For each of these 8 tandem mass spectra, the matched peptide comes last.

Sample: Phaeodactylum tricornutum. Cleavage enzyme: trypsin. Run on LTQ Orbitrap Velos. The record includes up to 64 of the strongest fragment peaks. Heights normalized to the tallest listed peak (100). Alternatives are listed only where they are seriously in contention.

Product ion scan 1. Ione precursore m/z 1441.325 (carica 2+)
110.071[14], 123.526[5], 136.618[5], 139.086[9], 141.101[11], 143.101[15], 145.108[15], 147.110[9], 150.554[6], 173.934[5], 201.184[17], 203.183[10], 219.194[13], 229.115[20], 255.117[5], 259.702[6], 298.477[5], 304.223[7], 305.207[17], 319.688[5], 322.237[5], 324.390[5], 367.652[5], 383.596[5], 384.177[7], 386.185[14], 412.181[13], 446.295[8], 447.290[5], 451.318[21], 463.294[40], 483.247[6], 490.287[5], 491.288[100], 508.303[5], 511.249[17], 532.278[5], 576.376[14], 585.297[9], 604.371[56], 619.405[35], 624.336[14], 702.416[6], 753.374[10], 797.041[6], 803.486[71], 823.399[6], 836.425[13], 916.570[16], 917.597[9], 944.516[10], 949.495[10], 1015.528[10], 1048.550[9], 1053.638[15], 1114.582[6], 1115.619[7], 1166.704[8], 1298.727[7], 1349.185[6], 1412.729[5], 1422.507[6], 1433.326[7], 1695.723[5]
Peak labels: 451.318 is y(1) | 619.405 is y(3) | 803.486 is y(5) | 916.570 is y(6) | 1053.638 is y(7) | 1166.704 is y(8) | 491.288 is b(1) | 604.371 is b(2) | 944.516 is b(6) | 1015.528 is b(7) | 463.294 is a(1) | 576.376 is a(2) | 412.181 is int PAGDA | 511.249 is int PAGDAV | 110.071 is Imm-H
Putative peptide: [+304.2054]-WLPAGDAVLEM[+15.9949]IVLHLPSPAK[+304.2054]
Confidence: good, 90%
Chemical formula: C120[13C]14H217N31[15N]2O34S; Cleavages seen: 10 of 20; Order taken from the database: P3-D6, V8-V13, P17-S18, P19-A20

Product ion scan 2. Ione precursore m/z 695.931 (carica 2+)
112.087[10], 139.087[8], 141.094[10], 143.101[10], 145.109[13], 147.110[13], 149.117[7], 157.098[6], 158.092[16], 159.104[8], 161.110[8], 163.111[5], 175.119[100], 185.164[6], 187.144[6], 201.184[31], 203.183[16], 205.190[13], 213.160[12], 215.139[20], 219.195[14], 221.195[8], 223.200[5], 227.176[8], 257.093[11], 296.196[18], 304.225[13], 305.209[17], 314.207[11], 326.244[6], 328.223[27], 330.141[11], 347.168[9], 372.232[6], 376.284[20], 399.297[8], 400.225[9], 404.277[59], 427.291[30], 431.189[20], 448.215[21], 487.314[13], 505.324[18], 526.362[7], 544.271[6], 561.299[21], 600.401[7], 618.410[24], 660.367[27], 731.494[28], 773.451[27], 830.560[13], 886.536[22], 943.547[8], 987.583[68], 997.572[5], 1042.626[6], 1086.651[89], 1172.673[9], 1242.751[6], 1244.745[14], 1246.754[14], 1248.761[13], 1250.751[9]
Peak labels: 175.119 is y(1) | 347.168 is y(3) | 448.215 is y(4) | 561.299 is y(5) | 660.367 is y(6) | 773.451 is y(7) | 886.536 is y(8) | 987.583 is y(9) | 404.277 is b(1) | 505.324 is b(2) | 618.410 is b(3) | 731.494 is b(4) | 830.560 is b(5) | 158.092 is y(1)-NH3 | 330.141 is y(3)-NH3 | 431.189 is y(4)-NH3 | 544.271 is y(5)-NH3 | 487.314 is b(2)-H2O | 600.401 is b(3)-H2O | 376.284 is a(1) | 185.164 is int LV-CO | 187.144 is int TL-CO | 213.160 is int LV | 215.139 is int TL | 227.176 is int LL | 296.196 is int VIT-H2O | 314.207 is int VIT | 326.244 is int LLV | 328.223 is int TLL | 427.291 is int TLLV | 112.087 is Imm-R-NH3
Putative peptide: [+304.2054]-VTLLVITGDR
Confidence: firm, 99%
Chemical formula: C55[13C]7H111N16[15N]O18; Cleavages seen: 8 of 9; Order taken from the database: G8-D9

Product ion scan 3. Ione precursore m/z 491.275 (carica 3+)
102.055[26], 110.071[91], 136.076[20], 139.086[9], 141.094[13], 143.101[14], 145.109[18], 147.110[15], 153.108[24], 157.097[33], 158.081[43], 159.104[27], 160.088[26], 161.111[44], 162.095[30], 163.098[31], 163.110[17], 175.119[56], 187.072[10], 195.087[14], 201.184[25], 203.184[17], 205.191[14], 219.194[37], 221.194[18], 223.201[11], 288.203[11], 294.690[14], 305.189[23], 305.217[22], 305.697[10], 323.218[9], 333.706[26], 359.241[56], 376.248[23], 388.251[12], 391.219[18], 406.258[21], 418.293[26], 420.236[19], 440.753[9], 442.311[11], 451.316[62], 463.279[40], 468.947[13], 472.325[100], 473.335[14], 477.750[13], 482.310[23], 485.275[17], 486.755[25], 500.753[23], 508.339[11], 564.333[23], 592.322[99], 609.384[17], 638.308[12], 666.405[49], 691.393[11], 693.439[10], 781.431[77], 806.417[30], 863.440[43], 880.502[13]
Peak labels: 175.119 is y(1) | 288.203 is y(2) | 359.241 is y(3) | 472.325 is y(4) | 609.384 is y(5) | 666.405 is y(6) | 333.706 is y(6)²⁺ | 781.431 is y(7) | 391.219 is y(7)²⁺ | 880.502 is y(8) | 440.753 is y(8)²⁺ | 406.258 is b(1) | 463.279 is b(2) | 592.322 is b(3) | 691.393 is b(4) | 806.417 is b(5) | 863.440 is b(6) | 500.753 is b(7)²⁺ | 564.333 is a(3) | 485.275 is prec-H2O³⁺ | 187.072 is int GE | 195.087 is int GH | 102.055 is Imm-E | 110.071 is Imm-H
Putative peptide: [+304.2054]-TGEVDGHLAIR
Confidence: firm, 99%
Chemical formula: C56[13C]7H106N19[15N]O20; Cleavages seen: 10 of 10; Order taken from the database: none

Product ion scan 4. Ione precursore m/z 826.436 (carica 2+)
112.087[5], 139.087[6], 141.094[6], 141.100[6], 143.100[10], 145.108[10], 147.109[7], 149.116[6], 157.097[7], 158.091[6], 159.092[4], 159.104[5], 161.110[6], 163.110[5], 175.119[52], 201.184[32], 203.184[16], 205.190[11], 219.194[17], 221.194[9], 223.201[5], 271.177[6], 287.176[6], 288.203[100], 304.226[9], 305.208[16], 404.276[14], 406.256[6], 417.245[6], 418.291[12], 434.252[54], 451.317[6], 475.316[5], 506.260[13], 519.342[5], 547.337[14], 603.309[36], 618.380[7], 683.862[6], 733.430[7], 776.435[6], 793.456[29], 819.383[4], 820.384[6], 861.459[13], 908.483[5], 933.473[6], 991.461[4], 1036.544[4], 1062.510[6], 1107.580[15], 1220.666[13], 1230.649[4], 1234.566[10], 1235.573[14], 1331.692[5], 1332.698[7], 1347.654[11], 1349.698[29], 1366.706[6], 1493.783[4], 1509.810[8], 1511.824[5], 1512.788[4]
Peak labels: 175.119 is y(1) | 417.245 is y(3) | 603.309 is y(5) | 819.383 is y(7) | 991.461 is y(9) | 1234.566 is y(11) | 418.291 is b(1) | 475.316 is b(2) | 158.091 is y(1)-NH3 | 112.087 is Imm-R-NH3 | 159.092 is Imm-W | 1235.573 is y(11) iso1
Putative peptide: [+304.2054]-IGWTATDGEIER
Confidence: good, 95%
Chemical formula: C65[13C]7H114N19[15N]O24; Cleavages seen: 7 of 11; Order taken from the database: T4-A5, T6-D7, G8-E9, I10-E11

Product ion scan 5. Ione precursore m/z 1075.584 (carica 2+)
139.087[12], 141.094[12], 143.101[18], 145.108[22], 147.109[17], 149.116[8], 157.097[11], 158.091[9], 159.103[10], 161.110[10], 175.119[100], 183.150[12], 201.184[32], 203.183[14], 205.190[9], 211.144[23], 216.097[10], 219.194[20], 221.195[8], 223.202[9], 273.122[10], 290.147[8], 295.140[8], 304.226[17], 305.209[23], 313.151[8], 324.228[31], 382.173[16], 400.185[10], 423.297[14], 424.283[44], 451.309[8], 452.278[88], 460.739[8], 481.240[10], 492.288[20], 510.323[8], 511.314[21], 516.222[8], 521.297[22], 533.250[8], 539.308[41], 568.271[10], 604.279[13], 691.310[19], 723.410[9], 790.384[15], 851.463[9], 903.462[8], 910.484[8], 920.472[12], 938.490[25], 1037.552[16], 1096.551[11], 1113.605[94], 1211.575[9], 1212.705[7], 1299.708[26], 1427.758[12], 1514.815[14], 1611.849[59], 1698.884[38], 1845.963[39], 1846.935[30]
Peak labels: 175.119 is y(1) | 290.147 is y(2) | 533.250 is y(4) | 604.279 is y(5) | 691.310 is y(6) | 790.384 is y(7) | 903.462 is y(8) | 1113.605 is y(10) | 1299.708 is y(12) | 1427.758 is y(13) | 1514.815 is y(14) | 1611.849 is y(15) | 1698.884 is y(16) | 452.278 is b(1) | 539.308 is b(2) | 723.410 is b(4) | 851.463 is b(5) | 938.490 is b(6) | 1037.552 is b(7) | 158.091 is y(1)-NH3 | 273.122 is y(2)-NH3 | 516.222 is y(4)-NH3 | 521.297 is b(2)-H2O | 920.472 is b(6)-H2O | 424.283 is a(1) | 511.314 is a(2) | 183.150 is int PL-CO | 211.144 is int PL | 216.097 is int SQ | 295.140 is int PSQ-H2O | 313.151 is int PSQ | 324.228 is int PLI | 400.185 is int SPSQ | 423.297 is int VPLI
Putative peptide: [+304.2054]-FSPSQSVPLIVSAGWDR
Confidence: firm, 99%
Chemical formula: C91[13C]7H152N25[15N]O28; Cleavages seen: 14 of 16; Order taken from the database: P8-L9, G14-W15

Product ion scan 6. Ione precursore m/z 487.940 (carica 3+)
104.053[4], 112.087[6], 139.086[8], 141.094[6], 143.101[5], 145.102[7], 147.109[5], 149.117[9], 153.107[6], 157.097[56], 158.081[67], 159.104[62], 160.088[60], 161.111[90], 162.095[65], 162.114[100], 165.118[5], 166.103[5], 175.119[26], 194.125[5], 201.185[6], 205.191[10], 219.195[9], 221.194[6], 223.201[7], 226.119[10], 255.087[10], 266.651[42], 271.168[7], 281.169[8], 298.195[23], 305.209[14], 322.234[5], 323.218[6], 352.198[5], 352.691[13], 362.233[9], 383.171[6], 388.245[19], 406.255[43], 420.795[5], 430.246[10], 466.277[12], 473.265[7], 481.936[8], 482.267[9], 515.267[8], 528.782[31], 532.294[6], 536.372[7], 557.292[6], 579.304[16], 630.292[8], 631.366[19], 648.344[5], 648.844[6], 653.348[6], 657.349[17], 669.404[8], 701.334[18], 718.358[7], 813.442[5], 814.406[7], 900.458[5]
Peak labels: 175.119 is y(1) | 532.294 is y(4) | 266.651 is y(4)²⁺ | 718.358 is y(6) | 528.782 is y(9)²⁺ | 406.255 is b(1) | 631.366 is b(3) | 515.267 is y(4)-NH3 | 630.292 is y(5)-NH3 | 701.334 is y(6)-NH3 | 814.406 is y(7)-NH3 | 481.936 is prec-H2O³⁺ | 482.267 is prec-NH3³⁺ | 112.087 is Imm-R-NH3
Putative peptide: [+304.2054]-TPQIADSNRR
Confidence: firm, 99%
Chemical formula: C53[13C]7H104N21[15N]O20; Cleavages seen: 5 of 9; Order taken from the database: P2-Q3, A5-D6, S7-R9

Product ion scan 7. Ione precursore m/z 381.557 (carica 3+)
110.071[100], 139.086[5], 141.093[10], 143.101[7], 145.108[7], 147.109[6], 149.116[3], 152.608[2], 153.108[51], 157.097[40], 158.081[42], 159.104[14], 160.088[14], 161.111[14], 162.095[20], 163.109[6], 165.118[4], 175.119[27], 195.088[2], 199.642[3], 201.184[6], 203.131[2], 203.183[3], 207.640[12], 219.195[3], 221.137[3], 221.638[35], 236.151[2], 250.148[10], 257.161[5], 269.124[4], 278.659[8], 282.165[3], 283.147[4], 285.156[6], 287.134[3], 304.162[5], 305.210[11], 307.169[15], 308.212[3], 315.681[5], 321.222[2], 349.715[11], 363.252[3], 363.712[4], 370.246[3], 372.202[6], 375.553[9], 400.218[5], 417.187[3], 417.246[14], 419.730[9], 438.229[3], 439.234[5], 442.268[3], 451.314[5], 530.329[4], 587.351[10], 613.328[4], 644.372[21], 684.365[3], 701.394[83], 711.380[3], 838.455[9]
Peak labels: 175.119 is y(1) | 304.162 is y(2) | 417.246 is y(3) | 530.329 is y(4) | 587.351 is y(5) | 644.372 is y(6) | 701.394 is y(7) | 442.268 is b(1) | 221.638 is b(1)²⁺ | 250.148 is b(2)²⁺ | 278.659 is b(3)²⁺ | 613.328 is b(4) | 307.169 is b(4)²⁺ | 363.712 is b(5)²⁺ | 287.134 is y(2)-NH3 | 400.218 is y(3)-NH3 | 684.365 is y(7)-NH3 | 375.553 is prec-H2O³⁺ | 285.156 is int GGGL | 110.071 is Imm-H | 305.210 is cleaved tag
Putative peptide: [+304.2054]-HGGGLLER
Confidence: firm, 99%
Chemical formula: C42[13C]7H83N16[15N]O14; Cleavages seen: 7 of 7; Order taken from the database: none

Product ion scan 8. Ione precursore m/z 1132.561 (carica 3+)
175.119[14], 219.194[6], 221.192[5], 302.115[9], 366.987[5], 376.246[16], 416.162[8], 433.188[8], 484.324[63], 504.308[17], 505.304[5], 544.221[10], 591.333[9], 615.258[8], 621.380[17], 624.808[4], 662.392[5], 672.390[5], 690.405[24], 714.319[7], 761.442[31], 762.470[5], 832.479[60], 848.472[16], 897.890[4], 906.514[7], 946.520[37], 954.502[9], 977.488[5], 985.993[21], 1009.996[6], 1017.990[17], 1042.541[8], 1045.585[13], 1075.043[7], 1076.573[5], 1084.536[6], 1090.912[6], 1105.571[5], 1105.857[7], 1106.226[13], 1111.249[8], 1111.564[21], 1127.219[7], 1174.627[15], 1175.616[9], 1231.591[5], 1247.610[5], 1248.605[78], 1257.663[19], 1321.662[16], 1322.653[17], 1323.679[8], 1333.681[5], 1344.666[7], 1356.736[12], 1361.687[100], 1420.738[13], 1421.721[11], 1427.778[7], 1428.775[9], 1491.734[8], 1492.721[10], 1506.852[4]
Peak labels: 175.119 is y(1) | 484.324 is y(4) | 621.380 is y(5) | 832.479 is y(7) | 946.520 is y(8) | 1045.585 is y(9) | 1174.627 is y(10) | 1321.662 is y(11) | 1420.738 is y(12) | 1017.990 is y(18)²⁺ | 376.246 is b(1) | 504.308 is b(2) | 591.333 is b(3) | 690.405 is b(4) | 761.442 is b(5) | 848.472 is b(6) | 1076.573 is b(9) | 1248.605 is b(11) | 1361.687 is b(12) | 1257.663 is y(11)-CH4SO | 1356.736 is y(12)-CH4SO | 985.993 is y(18)-CH4SO²⁺ | 672.390 is b(4)-H2O | 1231.591 is b(11)-NH3 | 1344.666 is b(12)-NH3 | 302.115 is int PGM[+15.9949]
Putative peptide: [+304.2054]-AQSVASGGNGDLPGM[+15.9949]NQAVM[+15.9949]EVNPNHPIVR
Confidence: firm, 99%
Chemical formula: C134[13C]7H231N44[15N]O48S2; Cleavages seen: 18 of 29; Order taken from the database: G7-N9, G10-D11, P13-A18, P24-N25, P27-V29